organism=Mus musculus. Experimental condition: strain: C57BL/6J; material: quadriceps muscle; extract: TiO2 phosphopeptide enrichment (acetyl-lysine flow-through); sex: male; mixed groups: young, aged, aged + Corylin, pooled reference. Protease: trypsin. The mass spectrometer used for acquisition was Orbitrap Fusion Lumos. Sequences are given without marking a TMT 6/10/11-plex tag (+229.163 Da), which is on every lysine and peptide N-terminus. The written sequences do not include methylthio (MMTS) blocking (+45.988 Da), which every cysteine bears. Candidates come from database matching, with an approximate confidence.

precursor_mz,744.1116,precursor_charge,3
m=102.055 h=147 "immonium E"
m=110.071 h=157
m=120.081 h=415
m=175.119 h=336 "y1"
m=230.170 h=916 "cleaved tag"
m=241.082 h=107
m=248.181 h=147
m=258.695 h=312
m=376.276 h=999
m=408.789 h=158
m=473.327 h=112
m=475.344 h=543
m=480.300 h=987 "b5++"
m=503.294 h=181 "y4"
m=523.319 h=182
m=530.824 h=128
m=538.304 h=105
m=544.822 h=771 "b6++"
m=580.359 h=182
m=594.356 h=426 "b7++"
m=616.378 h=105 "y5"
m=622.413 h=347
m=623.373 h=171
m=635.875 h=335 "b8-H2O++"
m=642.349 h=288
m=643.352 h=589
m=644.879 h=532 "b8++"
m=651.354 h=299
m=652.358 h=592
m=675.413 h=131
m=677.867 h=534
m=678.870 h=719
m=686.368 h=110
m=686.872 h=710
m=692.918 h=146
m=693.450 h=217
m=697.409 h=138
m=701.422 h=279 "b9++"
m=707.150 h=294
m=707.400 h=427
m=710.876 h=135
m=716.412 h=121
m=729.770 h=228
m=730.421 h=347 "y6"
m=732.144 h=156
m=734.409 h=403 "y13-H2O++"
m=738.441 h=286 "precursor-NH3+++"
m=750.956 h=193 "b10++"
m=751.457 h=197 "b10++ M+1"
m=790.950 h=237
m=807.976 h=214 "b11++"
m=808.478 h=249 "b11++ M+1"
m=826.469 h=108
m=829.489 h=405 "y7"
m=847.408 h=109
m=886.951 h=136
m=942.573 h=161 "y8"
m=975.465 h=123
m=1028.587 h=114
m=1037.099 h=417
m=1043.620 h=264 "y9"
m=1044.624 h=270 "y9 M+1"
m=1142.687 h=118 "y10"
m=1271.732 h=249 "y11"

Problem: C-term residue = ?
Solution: Arginine, i.e. R.

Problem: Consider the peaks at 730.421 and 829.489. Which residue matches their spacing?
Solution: The gap comes to 99.068. The residue that fits is valine (V), residue mass 99.068.

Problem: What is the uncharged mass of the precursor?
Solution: The m/z less the proton mass (1.00728), all multiplied by 3, is 2229.313 Da.

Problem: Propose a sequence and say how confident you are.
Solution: TKGVDEVTIVNILTNR
Confidence: 99%
Alternative assignments: none

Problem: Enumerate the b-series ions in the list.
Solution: b5, b6, b7, b8, b9, b10 and b11.

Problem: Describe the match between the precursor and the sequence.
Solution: Taking 744.1106 as the calculated m/z, the error equals +1.4 ppm.

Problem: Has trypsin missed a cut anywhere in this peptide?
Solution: Missed sites: 1, after K2.